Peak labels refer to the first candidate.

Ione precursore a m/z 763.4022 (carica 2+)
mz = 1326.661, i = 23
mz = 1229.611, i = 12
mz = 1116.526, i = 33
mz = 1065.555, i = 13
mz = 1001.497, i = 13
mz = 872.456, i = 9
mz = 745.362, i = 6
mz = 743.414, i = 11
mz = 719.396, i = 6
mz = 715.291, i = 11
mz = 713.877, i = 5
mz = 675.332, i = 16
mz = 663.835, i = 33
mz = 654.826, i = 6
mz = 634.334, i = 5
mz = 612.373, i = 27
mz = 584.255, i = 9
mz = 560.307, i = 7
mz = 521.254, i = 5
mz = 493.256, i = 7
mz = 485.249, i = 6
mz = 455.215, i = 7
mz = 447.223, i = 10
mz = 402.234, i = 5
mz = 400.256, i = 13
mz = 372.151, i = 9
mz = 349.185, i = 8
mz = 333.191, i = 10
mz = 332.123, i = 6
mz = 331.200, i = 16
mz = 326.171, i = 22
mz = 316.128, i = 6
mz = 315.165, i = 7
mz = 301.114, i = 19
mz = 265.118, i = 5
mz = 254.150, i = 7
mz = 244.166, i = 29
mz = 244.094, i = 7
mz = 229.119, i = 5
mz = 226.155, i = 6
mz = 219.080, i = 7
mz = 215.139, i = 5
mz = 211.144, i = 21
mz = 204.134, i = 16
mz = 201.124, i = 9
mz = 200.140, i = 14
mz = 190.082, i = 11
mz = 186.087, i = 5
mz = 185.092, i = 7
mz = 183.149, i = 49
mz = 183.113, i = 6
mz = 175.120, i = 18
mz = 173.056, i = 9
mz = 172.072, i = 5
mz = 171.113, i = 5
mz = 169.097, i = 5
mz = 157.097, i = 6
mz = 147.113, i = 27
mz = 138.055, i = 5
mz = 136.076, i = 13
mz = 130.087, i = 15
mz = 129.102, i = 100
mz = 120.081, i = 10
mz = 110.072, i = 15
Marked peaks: y1-H2O (129.102), y1-NH3 (130.087), y1 (147.113), b2-NH3 (183.113), b2 (200.140), y2-H2O (226.155), y2 (244.166), int(PLD) (326.171), y3 (331.200), y4 (402.234), int(PLDE) (455.215), int(PLDEE) (584.255), y6 (612.373), y12-H2O++ (654.826), y12++ (663.835), y7 (743.414), y8 (872.456), y9 (1001.497), y10 (1116.526), y11 (1229.611), y12 (1326.661)
Possible identities: {"AKPLDEEMPLASPK": "high, 99%"}
PTMs: none
Theoretical neutral mass: 1524.7858 Da
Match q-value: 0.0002
Measured neutral mass: 1524.790 Da

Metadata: Species in the dataset: Caenorhabditis elegans and Homo sapiens. Digestion of the proteins employed trypsin. Acquired on Q Exactive HF with HCD.